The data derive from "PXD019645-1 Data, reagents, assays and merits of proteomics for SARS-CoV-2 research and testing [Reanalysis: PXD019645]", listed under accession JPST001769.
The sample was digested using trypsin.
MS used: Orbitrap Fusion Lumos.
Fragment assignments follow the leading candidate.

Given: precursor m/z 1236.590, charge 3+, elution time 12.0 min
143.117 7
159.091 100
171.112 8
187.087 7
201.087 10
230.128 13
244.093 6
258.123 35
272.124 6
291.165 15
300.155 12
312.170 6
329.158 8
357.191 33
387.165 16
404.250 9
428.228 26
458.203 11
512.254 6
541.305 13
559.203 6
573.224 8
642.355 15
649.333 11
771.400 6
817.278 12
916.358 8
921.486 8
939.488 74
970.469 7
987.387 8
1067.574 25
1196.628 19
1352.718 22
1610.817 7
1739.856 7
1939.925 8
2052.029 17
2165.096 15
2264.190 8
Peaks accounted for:
291.17  y3 +SGK
404.25  y4 +L
541.31  y5 +H
642.36  y6 +T
771.40  y7 +E
939.49  y9 +PA
1067.57  y10 +K
1196.63  y11 +E
1352.72  y13 +GV
1610.82  y15 +EE
1739.86  y16 +E
2052.03  y19 +LAQ
2165.10  y20 +I
2264.19  y21 +V
171.11  b2 +VA
357.19  b3 +W
428.23  b4 +A
921.49  y9-18
143.12  a2
201.09  internal AE
230.13  internal AW-28
244.09  internal EN
258.12  internal AW
272.12  internal AEA
300.16  internal EAV
329.16  internal AWA
387.17  internal WAE
458.20  internal AWAE
649.33  internal PAETHL
159.09  W immonium
Best hit: VAWAEADENEEEAVILAQEEEGVEKPAETHLSGK
Chance of being right: 99%
Modifications: none; Matched intensity: 88%; Backbone bonds with an ion: 17 of 33; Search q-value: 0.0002; Measured neutral mass: 3706.748 Da